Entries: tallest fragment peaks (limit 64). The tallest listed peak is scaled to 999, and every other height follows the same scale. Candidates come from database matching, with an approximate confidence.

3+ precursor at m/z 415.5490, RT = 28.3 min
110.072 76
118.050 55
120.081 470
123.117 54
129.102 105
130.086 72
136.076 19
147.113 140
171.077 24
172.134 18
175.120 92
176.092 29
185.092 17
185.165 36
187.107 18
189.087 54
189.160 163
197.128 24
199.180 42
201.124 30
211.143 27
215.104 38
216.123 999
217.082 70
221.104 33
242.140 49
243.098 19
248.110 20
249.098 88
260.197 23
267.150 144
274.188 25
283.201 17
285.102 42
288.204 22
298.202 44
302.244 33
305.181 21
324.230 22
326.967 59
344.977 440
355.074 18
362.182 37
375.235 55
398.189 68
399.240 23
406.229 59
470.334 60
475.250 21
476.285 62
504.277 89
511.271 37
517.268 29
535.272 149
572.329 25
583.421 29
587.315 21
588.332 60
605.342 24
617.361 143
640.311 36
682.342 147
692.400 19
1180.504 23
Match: M[+15.9949]HLLEETTVR (prob. 90%)
Monoisotopic mass: 1243.6231 Da
Error: +1.7 ppm
Matched intensity: 11%
Cleavages seen: 8 of 9
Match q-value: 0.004
Order not shown by the fragments: M1-H2
Fragment matches:
110.072 76 H immonium
118.050 55 none
120.081 470 none
123.117 54 none
129.102 105 none
130.086 72 none
136.076 19 none
147.113 140 none
171.077 24 none
172.134 18 none
175.120 92 y1
176.092 29 none
185.092 17 none
185.165 36 none
187.107 18 none
189.087 54 none
189.160 163 none
197.128 24 none
199.180 42 none
201.124 30 none
211.143 27 none
215.104 38 none
216.123 999 none
217.082 70 none
221.104 33 b2-CH4SO
242.140 49 none
243.098 19 none
248.110 20 none
249.098 88 none
260.197 23 none
267.150 144 none
274.188 25 y2
283.201 17 none
285.102 42 b2
288.204 22 none
298.202 44 none
302.244 33 none
305.181 21 none
324.230 22 none
326.967 59 none
344.977 440 none
355.074 18 none
362.182 37 none
375.235 55 y3
398.189 68 b3
399.240 23 none
406.229 59 none
470.334 60 none
475.250 21 none
476.285 62 y4
504.277 89 none
511.271 37 b4
517.268 29 none
535.272 149 none
572.329 25 none
583.421 29 none
587.315 21 y5-H2O
588.332 60 none
605.342 24 none
617.361 143 none
640.311 36 b5
682.342 147 none
692.400 19 none
1180.504 23 none

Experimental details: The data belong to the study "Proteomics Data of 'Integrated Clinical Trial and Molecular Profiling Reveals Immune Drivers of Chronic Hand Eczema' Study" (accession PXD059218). Biological source: Homo sapiens. Proteolytic enzyme: trypsin. Measured on Orbitrap Exploris 480 (HCD).